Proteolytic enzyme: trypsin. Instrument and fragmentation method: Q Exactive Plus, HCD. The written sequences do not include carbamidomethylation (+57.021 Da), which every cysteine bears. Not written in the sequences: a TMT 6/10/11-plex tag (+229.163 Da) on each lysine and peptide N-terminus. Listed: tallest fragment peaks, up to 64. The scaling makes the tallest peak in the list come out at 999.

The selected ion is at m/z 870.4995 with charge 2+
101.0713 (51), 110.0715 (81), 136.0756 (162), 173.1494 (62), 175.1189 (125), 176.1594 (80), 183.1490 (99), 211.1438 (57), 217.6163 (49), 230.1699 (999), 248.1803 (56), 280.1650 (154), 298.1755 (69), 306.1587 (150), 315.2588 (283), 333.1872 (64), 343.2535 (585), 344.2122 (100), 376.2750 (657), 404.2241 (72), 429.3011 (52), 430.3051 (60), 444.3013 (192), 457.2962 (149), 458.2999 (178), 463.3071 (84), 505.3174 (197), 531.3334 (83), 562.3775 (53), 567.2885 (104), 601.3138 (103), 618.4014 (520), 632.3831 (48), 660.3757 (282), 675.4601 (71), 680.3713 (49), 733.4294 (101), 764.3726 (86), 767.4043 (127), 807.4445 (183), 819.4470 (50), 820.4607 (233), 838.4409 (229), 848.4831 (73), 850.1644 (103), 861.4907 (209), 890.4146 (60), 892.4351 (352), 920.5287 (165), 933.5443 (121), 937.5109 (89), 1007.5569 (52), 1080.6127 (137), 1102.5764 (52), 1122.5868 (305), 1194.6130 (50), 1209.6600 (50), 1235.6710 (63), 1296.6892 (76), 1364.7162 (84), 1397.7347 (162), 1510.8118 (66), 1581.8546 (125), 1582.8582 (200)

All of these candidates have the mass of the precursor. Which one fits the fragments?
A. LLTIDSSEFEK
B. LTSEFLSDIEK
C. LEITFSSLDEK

Option: B; peptide: LTSEFLSDIEK.

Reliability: firm
Labelled peaks: tag ion 230.17, a1 315.26, b1 343.25, y1 376.28, b2 444.30, y2 505.32, b3 531.33, y3 618.40, a4 632.38, b4 660.38, y4 733.43, b5 807.44, y5 820.46, precursor-H2O(2+) 861.49, b6 920.53, y6 933.54, b7 1007.56, y7 1080.61, b8 1122.59, y8 1209.66, b9 1235.67, y9 1296.69, b10 1364.72, y10 1397.73
Further peaks fit a co-eluting peptide: QDQYQPLSVEEQVASLYAGTR/3 at m/z 871.11, with y1 175.12, y3 333.19, y4 404.22, y5 567.29, b3 601.31, y6 680.37, b4 764.37, y7 767.40, y8 838.44, b5 892.44, y9 937.51, b7 1102.58, y11 1194.61